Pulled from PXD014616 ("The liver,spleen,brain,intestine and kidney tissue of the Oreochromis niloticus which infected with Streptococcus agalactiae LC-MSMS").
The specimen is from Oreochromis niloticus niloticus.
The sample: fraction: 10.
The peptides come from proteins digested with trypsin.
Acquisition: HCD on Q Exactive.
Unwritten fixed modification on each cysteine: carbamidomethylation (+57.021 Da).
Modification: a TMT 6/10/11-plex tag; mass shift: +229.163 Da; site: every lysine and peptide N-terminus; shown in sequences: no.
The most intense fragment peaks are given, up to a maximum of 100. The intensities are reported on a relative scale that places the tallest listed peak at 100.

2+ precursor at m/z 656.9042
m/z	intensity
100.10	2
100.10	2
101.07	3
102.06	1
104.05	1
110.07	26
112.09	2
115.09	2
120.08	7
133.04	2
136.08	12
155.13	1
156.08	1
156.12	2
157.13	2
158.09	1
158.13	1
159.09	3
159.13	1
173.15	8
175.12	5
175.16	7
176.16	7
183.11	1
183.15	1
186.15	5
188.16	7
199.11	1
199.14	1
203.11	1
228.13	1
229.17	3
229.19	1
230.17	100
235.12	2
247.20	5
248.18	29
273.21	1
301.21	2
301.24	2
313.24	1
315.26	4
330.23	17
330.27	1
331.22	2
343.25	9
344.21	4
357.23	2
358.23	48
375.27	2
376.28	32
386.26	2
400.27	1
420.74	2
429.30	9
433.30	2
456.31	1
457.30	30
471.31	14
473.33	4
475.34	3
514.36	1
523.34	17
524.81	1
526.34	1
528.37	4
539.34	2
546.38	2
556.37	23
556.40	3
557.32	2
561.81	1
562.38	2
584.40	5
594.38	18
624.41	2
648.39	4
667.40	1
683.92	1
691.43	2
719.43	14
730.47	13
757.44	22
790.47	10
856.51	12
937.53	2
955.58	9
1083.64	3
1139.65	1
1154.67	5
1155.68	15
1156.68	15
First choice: QVVYAFK [0.99]
PTMs: only the fixed ones; Chemical formula: C58[13C]8H103N11[15N]2O14; Precursor mass error: -1.4 ppm; Backbone bonds with an ion: 6 of 6; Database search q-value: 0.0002; From protein: Adenylyl cyclase-associated protein (CAP1, I3K7S3); Position in protein: 346-352; Residues the ladder does not order: none
Ion assignments:
  376.28 y1
  523.34 y2
  594.38 y3
  757.44 y4
  856.51 y5
  955.58 y6
  358.23 b1
  457.30 b2
  556.37 b3
  719.43 b4
  790.47 b5
  937.53 b6
  539.34 b3-17
  330.23 a1
  429.30 a2
  528.37 a3
  691.43 a4
  648.39 parent-17^2
  199.14 VV internal
  101.07 immonium Q
  120.08 immonium F
  136.08 immonium Y
  230.17 whole tag